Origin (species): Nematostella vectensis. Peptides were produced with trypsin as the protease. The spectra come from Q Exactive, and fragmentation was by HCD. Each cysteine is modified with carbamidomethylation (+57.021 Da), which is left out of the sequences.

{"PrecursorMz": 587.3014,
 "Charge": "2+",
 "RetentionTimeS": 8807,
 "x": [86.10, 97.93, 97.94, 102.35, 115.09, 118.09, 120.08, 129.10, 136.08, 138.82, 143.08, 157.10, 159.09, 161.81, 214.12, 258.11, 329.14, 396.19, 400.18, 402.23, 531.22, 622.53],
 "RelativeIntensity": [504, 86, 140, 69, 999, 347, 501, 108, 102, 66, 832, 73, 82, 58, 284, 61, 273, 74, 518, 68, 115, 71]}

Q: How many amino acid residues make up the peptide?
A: Residue count: 11.

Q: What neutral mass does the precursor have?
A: 1172.588 Da [(m/z − 1.00728) × 2].

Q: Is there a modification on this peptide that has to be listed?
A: Yes; carbamylation on the N-terminus.

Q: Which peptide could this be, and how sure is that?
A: [+43.0058]-VADAMLQQGVV
Confidence: fairly high, 90%
Alternatives: -

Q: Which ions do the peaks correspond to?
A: 86.10 is immonium L/I | 115.09 is a(1) | 118.09 is y(1) | 129.10 is int GV-CO | 143.08 is b(1) | 157.10 is int GV | 214.12 is b(2) | 258.11 is int ADA | 329.14 is b(3) | 400.18 is b(4) | 402.23 is y(4) | 531.22 is b(5)

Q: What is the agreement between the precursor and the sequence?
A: Computed m/z 587.3003, giving +1.9 ppm error.

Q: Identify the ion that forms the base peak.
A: m/z 115.09 represents a(1), namely the first residue (V), charge 1+, minus CO.

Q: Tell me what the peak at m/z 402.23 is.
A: Peak m/z 402.23 -> y(4): the last 4 residues (QGVV), charge 1+.

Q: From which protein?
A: Glutamate dehydrogenase (NEMVEDRAFT_v1g169502, A7SE06), residues 439 to 449 (other genes whose proteins hold it: 1).